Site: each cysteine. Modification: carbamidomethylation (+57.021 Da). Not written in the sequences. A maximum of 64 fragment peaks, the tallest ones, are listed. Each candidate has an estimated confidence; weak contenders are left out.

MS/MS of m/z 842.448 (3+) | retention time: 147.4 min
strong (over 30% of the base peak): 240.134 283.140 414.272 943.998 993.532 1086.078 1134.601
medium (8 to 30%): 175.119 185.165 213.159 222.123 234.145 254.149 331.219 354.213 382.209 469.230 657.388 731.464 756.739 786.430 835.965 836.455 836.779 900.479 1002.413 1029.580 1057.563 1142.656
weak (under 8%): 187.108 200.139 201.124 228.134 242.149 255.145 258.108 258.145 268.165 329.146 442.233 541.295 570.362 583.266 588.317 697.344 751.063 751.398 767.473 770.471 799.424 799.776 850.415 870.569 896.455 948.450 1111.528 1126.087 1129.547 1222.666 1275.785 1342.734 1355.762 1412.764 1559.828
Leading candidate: EKPGQVSEVAQLISQTLEQERR
Certainty: 99%
Chemical formula: C106H181N33O38
Theoretical neutral mass: 2524.3245 Da
Cleavages seen: 11 of 21
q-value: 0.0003
Source protein: Neurabin-1 (Ppp1r9a, H3BJD6)
Position in protein: 592-613
Neutral mass: 2524.322 Da
Residues whose order the peaks leave open: E1-K2, A10-E18, Q19-E20
Ion assignments: 175.119 [y1], 331.219 [y2], 588.317 [y4], 786.430 [y13^2+], 835.965 [y14^2+], 900.479 [y15^2+], 943.998 [y16^2+], 993.532 [y17^2+], 1057.563 [y18^2+], 1086.078 [y19^2+], 1134.601 [y20^2+], 756.739 [y20^3+], 258.145 [b2], 222.123 [y3-17^2+], 1129.547 [y9-17], 1126.087 [y20-17^2+], 240.134 [b2-18], 469.230 [b9-17^2+], 836.455 [p-18^3+], 836.779 [p-17^3+], 187.108 [internal VS], 200.139 [internal QV-28], 201.124 [internal IS], 228.134 [internal QV], 242.149 [internal QL], 258.108 [internal EQ], 283.140 [internal PGQ], 382.209 [internal PGQV]

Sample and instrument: Species: Mus musculus. Experimental condition: material: whole brain lysate immunoprecipitate; treatment: anti-Gαo IP, GDP; dose: 100 µM nucleotide; extract: gel plug in-gel tryptic digest. Digest: trypsin. Data were collected on Q Exactive Plus.